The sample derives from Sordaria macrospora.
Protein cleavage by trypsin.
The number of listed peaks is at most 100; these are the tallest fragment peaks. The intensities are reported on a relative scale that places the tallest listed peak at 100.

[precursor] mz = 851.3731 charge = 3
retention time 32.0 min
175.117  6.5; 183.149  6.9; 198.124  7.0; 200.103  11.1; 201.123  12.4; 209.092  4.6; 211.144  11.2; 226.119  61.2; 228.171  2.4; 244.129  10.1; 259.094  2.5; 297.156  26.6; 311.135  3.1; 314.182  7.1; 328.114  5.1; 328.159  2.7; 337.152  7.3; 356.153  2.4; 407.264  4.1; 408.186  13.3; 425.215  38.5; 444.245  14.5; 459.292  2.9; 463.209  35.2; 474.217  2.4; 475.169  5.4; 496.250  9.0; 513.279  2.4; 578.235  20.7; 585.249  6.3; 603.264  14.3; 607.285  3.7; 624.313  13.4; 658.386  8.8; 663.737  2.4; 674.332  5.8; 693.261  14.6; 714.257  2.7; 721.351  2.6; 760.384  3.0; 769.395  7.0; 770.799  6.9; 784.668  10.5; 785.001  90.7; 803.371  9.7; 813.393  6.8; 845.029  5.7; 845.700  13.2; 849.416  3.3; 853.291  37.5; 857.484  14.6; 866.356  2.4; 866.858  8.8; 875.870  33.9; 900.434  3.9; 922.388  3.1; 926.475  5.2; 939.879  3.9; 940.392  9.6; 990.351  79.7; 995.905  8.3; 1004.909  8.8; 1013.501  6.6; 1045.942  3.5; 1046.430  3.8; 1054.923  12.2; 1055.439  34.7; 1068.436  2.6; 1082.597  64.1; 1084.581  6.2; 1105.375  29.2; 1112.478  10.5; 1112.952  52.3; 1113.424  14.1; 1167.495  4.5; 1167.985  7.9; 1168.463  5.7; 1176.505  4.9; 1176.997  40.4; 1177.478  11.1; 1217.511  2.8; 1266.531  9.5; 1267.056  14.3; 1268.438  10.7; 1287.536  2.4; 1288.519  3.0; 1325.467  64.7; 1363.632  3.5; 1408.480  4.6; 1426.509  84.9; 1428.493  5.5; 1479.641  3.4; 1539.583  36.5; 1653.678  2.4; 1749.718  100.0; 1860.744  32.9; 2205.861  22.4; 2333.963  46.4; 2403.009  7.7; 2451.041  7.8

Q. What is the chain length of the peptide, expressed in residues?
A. 21 residues in total.

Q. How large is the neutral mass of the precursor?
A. 2551.097 Da, the result of (m/z minus 1.00728) times 3.

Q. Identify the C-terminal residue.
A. Arginine (R)

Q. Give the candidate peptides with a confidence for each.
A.
1. TVKDTEEPLLTGYDHC(+57.02)DDC(+57.02)QR (very high, 99%)

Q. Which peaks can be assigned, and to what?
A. y14 1749.718, y11 1426.509, y7 990.351, y10 1325.467, y19-H2O 2333.963, y6 853.291, y12 1539.583, y3 463.209, y15-H2O 1860.744, y8 1105.375, y18-H2O 2205.861, y4 578.235, y5 693.261, b4 444.245, precursor-NH3^3 845.700, b2 201.123, y17^2 1054.923, PL internal 211.144, y9 1268.438, y19^3 784.668, KD internal 244.129, b7 803.371, y14-NH3^2 866.858, y16-NH3^2 995.905, y19-NH3^2 1167.985, y20 2451.041, PL-CO internal 183.149, b9 1013.501, y1 175.117, b6 674.332, DTEE internal 475.169, y19^2 1176.505, y11-H2O 1408.480, y19-H2O^2 1167.495, b8 900.434, y15^2 939.879, y17-NH3^2 1046.430, y17-H2O^2 1045.942, y20-NH3^2 1217.511, EE internal 259.094, KDTE internal 474.217, VK internal 228.171, y14-H2O^2 866.356